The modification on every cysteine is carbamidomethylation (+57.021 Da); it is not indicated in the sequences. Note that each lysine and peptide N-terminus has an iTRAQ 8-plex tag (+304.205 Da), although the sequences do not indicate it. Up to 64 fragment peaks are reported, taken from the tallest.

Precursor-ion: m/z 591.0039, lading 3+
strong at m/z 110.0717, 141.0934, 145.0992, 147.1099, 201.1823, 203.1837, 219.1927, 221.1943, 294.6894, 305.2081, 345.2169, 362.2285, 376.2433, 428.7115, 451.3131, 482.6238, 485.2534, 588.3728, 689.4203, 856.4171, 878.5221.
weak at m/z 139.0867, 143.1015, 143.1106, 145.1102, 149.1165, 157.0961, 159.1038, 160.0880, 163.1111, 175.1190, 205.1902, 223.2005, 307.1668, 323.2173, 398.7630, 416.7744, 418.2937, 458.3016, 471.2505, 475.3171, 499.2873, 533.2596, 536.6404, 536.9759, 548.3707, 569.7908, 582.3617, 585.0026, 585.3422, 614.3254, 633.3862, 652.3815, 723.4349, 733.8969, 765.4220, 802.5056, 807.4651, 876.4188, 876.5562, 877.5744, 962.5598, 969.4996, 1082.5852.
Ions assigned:
- 451.3131: y1 +K
- 588.3728: y2 +H
- 294.6894: y2++
- 689.4203: y3 +T
- 345.2169: y3++
- 802.5056: y4 +L
- 458.3016: y5++ +I
- 362.2285: b1 +G
- 499.2873: b2 +H
- 307.1668: b4++ +GG
- 856.4171: b7 +AGD
- 428.7115: b7++
- 969.4996: b8 +I
- 485.2534: b8++
- 1082.5852: b9 +L
- 585.0026: p-H2O+++
- 110.0717: H immonium
- 305.2081: cleaved tag
- 585.3422: p-H2O+++ isotope
Shortlist:
1. GHGGAGDILTHK - 0.99
Mods: only the fixed ones
Molecular formula: C63[13C]14H127N23[15N]2O22
Matched intensity: 39%
Cleavages seen: 8 of 11
Measured neutral mass: 1769.990 Da
Order taken from the database: A5-D7

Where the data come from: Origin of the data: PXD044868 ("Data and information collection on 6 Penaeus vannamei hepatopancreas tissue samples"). The sample was obtained from Penaeus vannamei. Experimental condition: material: hepatopancreas; treatment: white spot syndrome virus infection; time: 12 h post infection. Cleaved with trypsin. Which instrument? Q Exactive HF.